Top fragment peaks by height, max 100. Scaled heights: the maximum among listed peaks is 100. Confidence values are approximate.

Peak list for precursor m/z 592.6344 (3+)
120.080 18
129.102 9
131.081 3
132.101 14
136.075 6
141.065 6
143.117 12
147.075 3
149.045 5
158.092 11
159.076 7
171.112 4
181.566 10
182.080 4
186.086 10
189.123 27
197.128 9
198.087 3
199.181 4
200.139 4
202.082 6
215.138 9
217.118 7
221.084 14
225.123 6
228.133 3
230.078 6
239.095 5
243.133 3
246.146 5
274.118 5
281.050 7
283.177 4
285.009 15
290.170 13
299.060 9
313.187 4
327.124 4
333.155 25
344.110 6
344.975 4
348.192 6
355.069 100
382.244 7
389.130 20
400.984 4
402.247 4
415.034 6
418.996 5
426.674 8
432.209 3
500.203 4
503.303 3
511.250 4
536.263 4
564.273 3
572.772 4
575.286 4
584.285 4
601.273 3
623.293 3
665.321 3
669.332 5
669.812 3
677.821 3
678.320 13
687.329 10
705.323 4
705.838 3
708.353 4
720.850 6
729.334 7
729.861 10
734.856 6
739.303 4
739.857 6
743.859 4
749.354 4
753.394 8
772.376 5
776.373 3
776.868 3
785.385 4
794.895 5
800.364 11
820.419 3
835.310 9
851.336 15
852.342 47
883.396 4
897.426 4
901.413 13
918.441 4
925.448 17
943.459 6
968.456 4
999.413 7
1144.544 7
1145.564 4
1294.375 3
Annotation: 132.10 [y1] | 171.11 [y2-H2O] | 189.12 [y2] | 202.08 [a2] | 230.08 [b2] | 290.17 [y3] | 572.77 [b10 2+] | 601.27 [b5] | 678.32 [b13-H2O 2+] | 687.33 [b13 2+] | 729.33 [b6] | 734.86 [b14-H2O 2+] | 743.86 [b14 2+] | 772.38 [a7] | 785.39 [b15-H2O 2+] | 800.36 [b7] | 883.40 [b8-H2O] | 901.41 [b8] | 1144.54 [b10]
Leading candidate: NDSQRQATKDAGTITGL
Assignment confidence: 99%
Competing matches: -
Mods: none
Chemical formula: C71H122N24O29
Precursor error: +0.2 ppm
Source protein: Heat shock-related 70 kDa protein 2 (HSPA2, P54652)
Location: 152-168

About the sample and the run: The material is from Homo sapiens. Proteins were proteolysed with chymotrypsin. Acquisition: HCD on Orbitrap Eclipse.